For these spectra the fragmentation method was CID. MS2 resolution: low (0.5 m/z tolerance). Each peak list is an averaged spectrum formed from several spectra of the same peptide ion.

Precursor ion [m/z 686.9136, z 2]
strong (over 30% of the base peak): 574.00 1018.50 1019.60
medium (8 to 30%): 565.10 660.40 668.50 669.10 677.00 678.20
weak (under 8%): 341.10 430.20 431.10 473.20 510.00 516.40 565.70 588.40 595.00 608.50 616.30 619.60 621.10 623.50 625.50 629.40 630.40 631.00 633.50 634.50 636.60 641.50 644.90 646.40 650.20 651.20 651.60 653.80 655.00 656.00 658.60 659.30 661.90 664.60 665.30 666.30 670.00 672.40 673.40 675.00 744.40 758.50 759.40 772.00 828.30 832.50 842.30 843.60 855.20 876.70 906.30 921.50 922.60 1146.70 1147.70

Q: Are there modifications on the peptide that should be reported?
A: No modifications to list.

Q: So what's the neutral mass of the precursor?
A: 1371.813 Da, i.e. (m/z − 1.00728) × 2.

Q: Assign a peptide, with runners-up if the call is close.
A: LLKPYEILVER
Probability correct: 99%
Other candidates: none found

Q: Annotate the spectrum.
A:
516.40: y4
565.10: y9-18^2
574.00: y9^2
629.40: y5
744.40: b6
758.50: y6
921.50: y7
922.60: y7 iso1
1018.50: y8
1019.60: y8 iso1
1146.70: y9
1147.70: y9 iso1

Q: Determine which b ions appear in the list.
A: b6.

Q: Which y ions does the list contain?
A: y4, y5, y6, y7, y8 and y9.

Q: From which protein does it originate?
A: Small ribosomal subunit protein uS15m (mrps28, O13602), residues 82 to 92.